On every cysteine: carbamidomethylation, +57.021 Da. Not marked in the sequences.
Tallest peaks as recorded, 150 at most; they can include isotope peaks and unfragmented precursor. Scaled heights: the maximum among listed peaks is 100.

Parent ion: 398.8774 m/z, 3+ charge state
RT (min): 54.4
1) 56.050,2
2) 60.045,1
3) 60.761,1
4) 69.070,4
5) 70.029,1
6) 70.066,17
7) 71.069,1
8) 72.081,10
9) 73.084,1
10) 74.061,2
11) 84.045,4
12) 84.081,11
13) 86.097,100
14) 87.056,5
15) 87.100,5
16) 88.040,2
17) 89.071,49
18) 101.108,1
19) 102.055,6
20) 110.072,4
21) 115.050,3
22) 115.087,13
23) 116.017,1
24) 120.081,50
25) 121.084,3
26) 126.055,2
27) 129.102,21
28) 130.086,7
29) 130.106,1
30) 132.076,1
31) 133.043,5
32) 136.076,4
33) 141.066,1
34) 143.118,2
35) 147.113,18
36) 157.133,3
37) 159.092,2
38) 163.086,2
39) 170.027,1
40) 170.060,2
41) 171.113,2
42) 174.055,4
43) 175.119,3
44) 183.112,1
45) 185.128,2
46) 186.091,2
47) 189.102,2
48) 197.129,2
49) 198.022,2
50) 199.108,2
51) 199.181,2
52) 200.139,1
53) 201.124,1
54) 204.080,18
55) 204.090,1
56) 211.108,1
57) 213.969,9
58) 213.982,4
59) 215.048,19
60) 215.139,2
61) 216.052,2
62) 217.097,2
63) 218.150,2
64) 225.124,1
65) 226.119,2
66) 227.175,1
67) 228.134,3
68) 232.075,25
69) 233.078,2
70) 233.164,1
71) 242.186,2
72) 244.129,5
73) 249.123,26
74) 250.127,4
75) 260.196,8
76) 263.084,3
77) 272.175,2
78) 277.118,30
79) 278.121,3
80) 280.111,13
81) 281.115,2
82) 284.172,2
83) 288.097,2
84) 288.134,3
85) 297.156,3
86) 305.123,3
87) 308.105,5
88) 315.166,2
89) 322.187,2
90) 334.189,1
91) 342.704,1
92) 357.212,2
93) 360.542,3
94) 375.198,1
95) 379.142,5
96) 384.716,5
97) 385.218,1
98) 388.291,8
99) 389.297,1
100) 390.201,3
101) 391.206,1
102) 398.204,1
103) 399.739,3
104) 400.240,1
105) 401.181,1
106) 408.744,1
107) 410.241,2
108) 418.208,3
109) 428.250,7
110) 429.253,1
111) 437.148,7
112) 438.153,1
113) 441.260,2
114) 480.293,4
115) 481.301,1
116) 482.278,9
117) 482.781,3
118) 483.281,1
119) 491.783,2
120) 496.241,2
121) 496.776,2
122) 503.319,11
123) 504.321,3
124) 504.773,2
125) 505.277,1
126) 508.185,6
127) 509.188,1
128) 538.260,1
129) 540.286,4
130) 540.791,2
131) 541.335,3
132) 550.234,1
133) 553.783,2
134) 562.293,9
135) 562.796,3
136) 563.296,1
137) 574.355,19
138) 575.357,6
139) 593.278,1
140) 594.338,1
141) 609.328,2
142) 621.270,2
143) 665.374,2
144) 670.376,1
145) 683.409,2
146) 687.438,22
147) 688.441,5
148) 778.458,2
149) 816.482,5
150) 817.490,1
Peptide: ACFELADKIK - confident
Molecular formula: C53H87N13O16S
Source protein: Glucose and ribitol dehydrogenase (CNAG_00984, J9VLN0)
Peak annotations: y1++ 74.061, Imm-E-H2O 84.045, Imm-K-NH3 84.081, Imm-L/I 86.097, Imm-L/I iso1 87.100, Imm-D 88.040, Imm-K 101.108, Imm-E 102.055, Imm-F 120.081, Imm-F iso1 121.084, y1-H2O 129.102, y1-NH3 130.086, y1-H2O iso1 130.106, Imm-C(cam) 133.043, y1 147.113, int(LA-CO) 157.133, int(LA) 185.128, a2 204.080, b2 232.075, b2 iso1 233.078, y2-H2O 242.186, int(DK) 244.129, int(FE-CO) 249.123, int(FE-CO) iso1 250.127, y2 260.196, int(FE) 277.118, int(FE) iso1 278.121, int(CF-CO) 280.111, int(CF-CO) iso1 281.115, int(CF) 308.105, int(ADK) 315.166, int(DKI) 357.212, y9+++ 375.198, b3 379.142, y3 388.291, y3 iso1 389.297, int(FEL) 390.201, int(FEL) iso1 391.206, y7++ 408.744, int(LADK) 428.250, int(LADK) iso1 429.253, int(CFE) 437.148, int(CFE) iso1 438.153, y8++ 482.278, y8++ iso1 482.781, y8++ iso2 483.281, y4 503.319, y4 iso1 504.321, b4 508.185, b4 iso1 509.188, int(CFEL) 550.234, y9-NH3++ 553.783, y9++ 562.293, y9++ iso1 562.796, y9++ iso2 563.296, y5 574.355, y5 iso1 575.357, a5 593.278, b5 621.270, y6 687.438, y6 iso1 688.441, y7 816.482, y7 iso1 817.490

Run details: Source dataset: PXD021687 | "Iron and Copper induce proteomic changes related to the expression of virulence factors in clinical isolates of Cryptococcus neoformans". In terms of species, the sample is from Cryptococcus neoformans VNI. Cleaved with trypsin. What were the spectra measured on? Q Exactive HF.